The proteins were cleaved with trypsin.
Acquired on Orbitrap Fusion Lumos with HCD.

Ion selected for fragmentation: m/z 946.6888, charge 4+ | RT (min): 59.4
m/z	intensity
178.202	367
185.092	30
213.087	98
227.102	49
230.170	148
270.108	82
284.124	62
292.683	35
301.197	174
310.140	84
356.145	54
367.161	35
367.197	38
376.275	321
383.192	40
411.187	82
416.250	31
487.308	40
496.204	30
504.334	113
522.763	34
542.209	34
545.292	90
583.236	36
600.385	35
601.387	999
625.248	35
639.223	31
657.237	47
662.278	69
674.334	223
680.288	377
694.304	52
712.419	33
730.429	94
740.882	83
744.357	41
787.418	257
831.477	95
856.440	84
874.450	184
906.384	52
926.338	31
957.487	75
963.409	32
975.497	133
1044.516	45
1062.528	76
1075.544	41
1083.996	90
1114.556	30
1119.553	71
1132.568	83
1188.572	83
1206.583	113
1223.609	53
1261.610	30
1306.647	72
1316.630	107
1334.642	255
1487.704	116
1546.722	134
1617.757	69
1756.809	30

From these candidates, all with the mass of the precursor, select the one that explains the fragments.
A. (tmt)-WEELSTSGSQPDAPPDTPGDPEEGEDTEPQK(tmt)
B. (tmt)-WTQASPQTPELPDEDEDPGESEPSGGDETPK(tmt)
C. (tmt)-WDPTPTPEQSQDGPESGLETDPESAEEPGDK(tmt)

A = (tmt)-WEELSTSGSQPDAPPDTPGDPEEGEDTEPQK(tmt). The b and y ions that match come to 25 for A, 2 for B and 2 for C.

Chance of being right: 99%
Annotated peaks:
185.092: internal PD-CO
213.087: internal PD
227.102: internal PE
230.170: cleaved tag
270.108: internal PGD
284.124: internal PDA
292.683: y3-NH3(2+)
301.197: y3(2+)
310.140: internal PPD
356.145: internal PEE
367.161: internal PGDP
376.275: y1
411.187: internal PPDT
416.250: b1
487.308: y2-NH3
496.204: internal PGDPE
504.334: y2
542.209: internal PEEGE
545.292: b2
583.236: internal PDTPGD
601.387: y3
625.248: internal PGDPEE
657.237: internal PEEGED
674.334: b3
712.419: y4-H2O
730.429: y4
744.357: y11(2+)
787.418: b4
831.477: y5
856.440: b5-H2O
874.450: b5
957.487: b6-H2O
975.497: b6
1044.516: b7-H2O
1062.528: b7
1075.544: y7
1083.996: y18(2+)
1114.556: y8-H2O
1119.553: b8
1132.568: y8
1188.572: b9-H2O
1206.583: b9
1261.610: y9
1306.647: a10
1316.630: b10-H2O
1334.642: b10
1487.704: y11
1546.722: b12
1617.757: b13
1756.809: y14